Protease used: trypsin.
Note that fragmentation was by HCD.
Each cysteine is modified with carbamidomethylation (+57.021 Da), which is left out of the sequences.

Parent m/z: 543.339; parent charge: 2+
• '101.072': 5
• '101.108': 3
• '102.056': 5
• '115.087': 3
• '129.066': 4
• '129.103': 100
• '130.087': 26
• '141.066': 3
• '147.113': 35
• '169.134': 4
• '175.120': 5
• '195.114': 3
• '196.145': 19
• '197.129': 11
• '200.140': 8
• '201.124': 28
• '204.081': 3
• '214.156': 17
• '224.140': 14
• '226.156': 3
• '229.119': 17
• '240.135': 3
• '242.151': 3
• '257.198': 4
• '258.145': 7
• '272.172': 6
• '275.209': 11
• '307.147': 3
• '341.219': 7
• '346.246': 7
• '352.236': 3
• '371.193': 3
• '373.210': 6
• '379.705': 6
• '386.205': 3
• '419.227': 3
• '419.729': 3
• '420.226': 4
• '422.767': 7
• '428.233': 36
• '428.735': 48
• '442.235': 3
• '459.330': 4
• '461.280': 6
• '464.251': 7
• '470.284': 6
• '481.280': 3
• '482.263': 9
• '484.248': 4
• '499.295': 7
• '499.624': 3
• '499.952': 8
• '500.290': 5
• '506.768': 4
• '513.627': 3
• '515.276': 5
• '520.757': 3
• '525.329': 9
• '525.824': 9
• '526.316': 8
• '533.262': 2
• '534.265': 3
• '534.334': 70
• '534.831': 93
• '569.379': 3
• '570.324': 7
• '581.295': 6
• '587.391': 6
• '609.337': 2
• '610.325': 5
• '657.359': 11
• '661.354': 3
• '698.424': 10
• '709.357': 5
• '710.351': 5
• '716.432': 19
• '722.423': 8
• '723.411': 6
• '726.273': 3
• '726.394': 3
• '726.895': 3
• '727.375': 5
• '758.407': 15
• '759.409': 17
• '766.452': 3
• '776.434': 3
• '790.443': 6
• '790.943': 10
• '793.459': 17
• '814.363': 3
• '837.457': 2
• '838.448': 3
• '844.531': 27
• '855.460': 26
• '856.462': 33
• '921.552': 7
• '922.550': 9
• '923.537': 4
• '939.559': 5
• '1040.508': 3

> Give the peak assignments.
129.10 is y1-H2O+, 534.83 is prec-NH3++, 534.33 is prec-H2O++, 147.11 is y1+, 844.53 is y7+, 130.09 is y1-NH3+, 716.43 is y6+, 793.46 is b7-H2O+, 214.16 is a2+, 224.14 is b2-H2O+, 275.21 is y2+, 698.42 is y6-H2O+, 922.55 is b8-NH3+, 482.26 is b4-NH3+, 200.14 is int(AK), 722.42 is b6-H2O+, 346.25 is y3+, 921.55 is b8-H2O+, 422.77 is y7++, 499.30 is b4+, 258.15 is int(KE), 470.28 is b8++, 723.41 is b6-NH3+, 587.39 is y5+, 461.28 is b8-H2O++, 101.07 is a1+, 610.33 is b5-NH3+, 102.06 is imm. E, 939.56 is b8+, 257.20 is y2-H2O+, 459.33 is y4+, 481.28 is b4-H2O+, 101.11 is imm. K, 352.24 is b3-H2O+, 240.14 is int(KE-H2O), 242.15 is b2+, 386.21 is int(KEQ), 371.19 is int(EQL), 609.34 is b5-H2O+

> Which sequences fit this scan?
QLKEQLAKK (0.99)